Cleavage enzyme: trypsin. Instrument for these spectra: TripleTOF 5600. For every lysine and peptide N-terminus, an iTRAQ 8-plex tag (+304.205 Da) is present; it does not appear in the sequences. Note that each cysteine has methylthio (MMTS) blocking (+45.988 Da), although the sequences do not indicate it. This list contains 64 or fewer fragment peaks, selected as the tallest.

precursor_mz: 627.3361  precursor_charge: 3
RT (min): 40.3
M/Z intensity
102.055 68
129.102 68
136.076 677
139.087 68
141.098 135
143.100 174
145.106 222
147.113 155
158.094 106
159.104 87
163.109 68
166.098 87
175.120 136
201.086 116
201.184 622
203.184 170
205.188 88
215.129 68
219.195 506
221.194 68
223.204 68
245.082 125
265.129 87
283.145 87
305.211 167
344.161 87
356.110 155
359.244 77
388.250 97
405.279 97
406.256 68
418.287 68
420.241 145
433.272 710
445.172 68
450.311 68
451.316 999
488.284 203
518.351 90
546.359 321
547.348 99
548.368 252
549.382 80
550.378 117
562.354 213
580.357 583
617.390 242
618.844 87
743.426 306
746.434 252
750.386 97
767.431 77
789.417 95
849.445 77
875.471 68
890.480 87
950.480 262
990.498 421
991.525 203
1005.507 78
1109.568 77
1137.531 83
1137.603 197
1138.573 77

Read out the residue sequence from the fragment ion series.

From precursor m/z 627.3361 and charge 3+, the neutral mass comes to 1878.986 Da.

The y ions, taken from the C-terminus, build up from water plus a proton (19.018):
y1 451.316: +432.298 = K(+304.21)
y2 580.357: +129.041 = E
y3 743.426: +163.069 = Y
y4 890.480: +147.054 = F
y5 1005.507: +115.027 = D
Step from the final y ion to the whole peptide (MH+): 874.49 = a gap, left open

Take a proton (1.007) as the start and read the b series from the N-terminus:
b1 433.272: +432.265 = Q with the terminal +304.21
b2 546.359: +113.087 = L/I
b3 617.390: +71.031 = A
b4 746.434: +129.044 = E
b5 875.471: +129.037 = E
b6 990.498: +115.027 = D

The matching peptide is QIAEEDFYEK; 1878.982 Da is its calculated mass. The ladders do not distinguish L from I.

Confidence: almost certain, 99%
Identified fragments: imm(E) (102.055) | imm(Y) (136.076) | internal AE (201.086) | intact tag (305.211) | a1 (405.279) | b1 (433.272) | y1 (451.316) | a2 (518.351) | b2 (546.359) | y2-H2O (562.354) | y2 (580.357) | b3 (617.390) | y3 (743.426) | b4 (746.434) | b5 (875.471) | y4 (890.480) | b6 (990.498) | y5 (1005.507)